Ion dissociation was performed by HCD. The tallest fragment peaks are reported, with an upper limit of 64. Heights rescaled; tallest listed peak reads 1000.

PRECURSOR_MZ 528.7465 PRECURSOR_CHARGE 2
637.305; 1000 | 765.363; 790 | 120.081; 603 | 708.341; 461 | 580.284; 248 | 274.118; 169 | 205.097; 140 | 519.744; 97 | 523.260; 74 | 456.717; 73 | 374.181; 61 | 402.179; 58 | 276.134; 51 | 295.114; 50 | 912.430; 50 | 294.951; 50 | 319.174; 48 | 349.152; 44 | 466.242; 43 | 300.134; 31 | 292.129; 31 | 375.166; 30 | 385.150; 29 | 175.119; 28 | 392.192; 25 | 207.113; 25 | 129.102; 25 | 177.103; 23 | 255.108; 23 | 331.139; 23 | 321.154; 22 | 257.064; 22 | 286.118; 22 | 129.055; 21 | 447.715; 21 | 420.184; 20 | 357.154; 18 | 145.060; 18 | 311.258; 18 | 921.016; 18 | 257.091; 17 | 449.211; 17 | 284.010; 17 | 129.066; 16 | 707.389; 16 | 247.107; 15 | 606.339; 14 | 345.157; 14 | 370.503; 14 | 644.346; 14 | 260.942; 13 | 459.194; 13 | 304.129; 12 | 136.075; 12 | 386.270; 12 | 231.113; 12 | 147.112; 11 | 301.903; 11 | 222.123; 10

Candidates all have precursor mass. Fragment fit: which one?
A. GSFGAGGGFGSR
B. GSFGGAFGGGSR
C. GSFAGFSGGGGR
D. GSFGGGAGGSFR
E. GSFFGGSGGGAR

A = GSFGAGGGFGSR.

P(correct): 99%
Annotation:
imm F	120.081
int(GA)	129.066
b2	145.060
y1	175.119
int(FG-CO)	177.103
int(FG)	205.097
b3-H2O	274.118
int(FGA)	276.134
b3	292.129
y3	319.174
a4	321.154
b4-H2O	331.139
b4	349.152
y9-H2O++	374.181
a5	392.192
b5-H2O	402.179
b5	420.184
y10-H2O++	447.715
y4-NH3	449.211
y10++	456.717
b6-H2O	459.194
y4	466.242
parent-H2O++	519.744
y5	523.260
y6	580.284
y7	637.305
y8	708.341
y9	765.363
y10	912.430